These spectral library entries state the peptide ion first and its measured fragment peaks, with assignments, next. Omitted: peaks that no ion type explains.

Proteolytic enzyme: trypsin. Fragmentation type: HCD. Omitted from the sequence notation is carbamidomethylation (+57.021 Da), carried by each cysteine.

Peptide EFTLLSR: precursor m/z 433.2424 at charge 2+
158.092	10	y1-NH3+
175.119	35	y1+
187.144	23	internal-TL-CO
215.139	10	internal-TL
245.124	11	y2-NH3+
249.123	42	a2+
259.107	14	b2-H2O+
262.151	57	y2+
358.210	8	y3-NH3+
360.156	19	b3-H2O+
375.234	100	y3+
488.319	51	y4+
589.367	80	y5+
Estimated confidence: high

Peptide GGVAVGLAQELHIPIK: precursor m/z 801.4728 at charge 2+
147.112	29	y1+
214.118	70	b3+
257.160	22	a4+
260.196	26	y2+
285.155	100	b4+
357.249	88	y3+
413.251	11	a6+
441.249	11	b6+
607.391	11	y5+
977.570	23	y8+
1048.609	43	y9+
1132.612	29	b12+
1218.715	90	y11+
1245.699	28	b13+
Estimated confidence: high

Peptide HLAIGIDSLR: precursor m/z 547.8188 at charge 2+
158.093	4	y1-NH3+
175.119	30	y1+
185.128	7	internal-LA
201.123	35	internal-SL
223.155	60	a2+
229.117	5	internal-ID
251.150	72	b2+
304.176	23	b3-H2O+
322.188	9	b3+
375.235	27	y3+
660.363	34	y6+
773.447	28	y7+
844.485	100	y8+
957.577	32	y9+
Estimated confidence: high

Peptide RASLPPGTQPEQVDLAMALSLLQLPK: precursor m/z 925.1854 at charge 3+
147.112	19	y1+
227.103	11	internal-PE
244.165	60	y2+
355.161	29	internal-QPE
357.250	21	y3+
400.265	18	a4+
428.263	62	b4+
485.312	9	y4+
569.260	23	internal-PEQVD
598.394	19	y5+
681.365	9	b13++
738.880	18	b14++
795.423	19	b15++
798.505	45	y7+
822.430	17	b16-NH3++
830.936	59	b16++
908.497	100	b9+
911.595	22	y8+
982.632	28	y9+
1113.674	25	y10+
1134.591	11	b11+
1184.707	31	y11+
Estimated confidence: high

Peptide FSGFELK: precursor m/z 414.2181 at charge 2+
147.113	22	y1+
177.102	14	internal-GF-CO
205.097	22	internal-GF
207.113	53	a2+
215.140	2	internal-EL-CO
217.099	2	b2-H2O+
235.107	15	b2+
242.186	9	y2-H2O+
243.135	3	internal-EL
260.197	49	y2+
274.119	4	b3-H2O+
277.119	14	internal-FE
292.129	19	b3+
334.140	30	internal-GFE
371.229	16	y3-H2O+
389.241	12	y3+
421.173	30	internal-SGFE
447.223	2	internal-GFEL
536.311	8	y4+
593.330	47	y5+
662.348	4	y6-H2O+
680.361	100	y6+
Estimated confidence: high

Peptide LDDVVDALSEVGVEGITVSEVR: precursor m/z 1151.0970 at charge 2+
175.119	7	y1+
187.107	7	internal-VS
274.187	16	y2+
314.169	6	internal-DVV
330.130	7	internal-DDV
344.144	34	b3+
415.221	19	a4+
429.199	8	internal-DDVV
443.216	26	b4+
490.260	29	y4+
589.327	8	y5+
657.308	9	b6+
690.377	32	y6+
710.336	8	b7-H2O+
728.348	23	b7+
841.430	6	b8+
860.476	29	y8+
989.523	48	y9+
1088.584	14	y10+
1145.613	100	y11+
1244.691	60	y12+
1373.719	34	y13+
1374.732	38	y13+ iso1
1443.743	9	y14-NH3+
1460.755	90	y14+
1573.834	36	y15+
1644.866	18	y16+
1759.881	30	y17+
1760.891	38	y17+ iso1
Estimated confidence: high